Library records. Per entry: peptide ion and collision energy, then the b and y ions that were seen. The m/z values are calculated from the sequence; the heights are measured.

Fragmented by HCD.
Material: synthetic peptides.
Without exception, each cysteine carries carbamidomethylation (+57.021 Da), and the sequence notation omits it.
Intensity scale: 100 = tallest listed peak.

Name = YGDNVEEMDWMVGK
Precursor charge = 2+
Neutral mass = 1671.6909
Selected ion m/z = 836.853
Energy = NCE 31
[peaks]
147.11;13.0 (y1+)
204.13;86.0 (y2+)
221.09;23.0 (b2+)
303.20;60.0 (y3+)
336.12;32.0 (b3+)
434.24;45.0 (y4+)
450.16;30.0 (b4+)
549.23;24.0 (b5+)
620.32;42.0 (y5+)
678.27;2.0 (b6+)
735.35;22.0 (y6+)
807.32;2.0 (b7+)
866.39;36.0 (y7+)
938.36;2.0 (b8+)
995.43;45.0 (y8+)
1053.38;5.0 (b9+)
1124.48;100.0 (y9+)
1223.54;16.0 (y10+)
1239.46;5.0 (b10+)
1337.59;7.0 (y11+)
1452.61;3.0 (y12+)
1509.63;8.0 (y13+)

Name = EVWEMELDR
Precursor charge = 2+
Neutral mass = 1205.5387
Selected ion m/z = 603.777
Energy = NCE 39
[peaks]
175.12;66.0 (y1+)
229.12;20.0 (b2+)
290.15;13.0 (y2+)
403.23;32.0 (y3+)
415.20;2.0 (b3+)
532.27;33.0 (y4+)
544.24;1.0 (b4+)
663.31;100.0 (y5+)
792.36;76.0 (y6+)
978.43;72.0 (y7+)

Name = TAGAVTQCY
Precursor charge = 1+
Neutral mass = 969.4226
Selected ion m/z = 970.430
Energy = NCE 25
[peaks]
182.08;5.0 (y1+)
230.11;23.0 (b3+)
301.15;42.0 (b4+)
342.11;100.0 (y2+)
400.22;48.0 (b5+)
470.17;51.0 (y3+)
501.27;24.0 (b6+)
571.22;95.0 (y4+)
629.33;46.0 (b7+)
670.29;21.0 (y5+)
741.32;5.0 (y6+)
789.36;43.0 (b8+)
798.35;24.0 (y7+)
869.38;2.0 (y8+)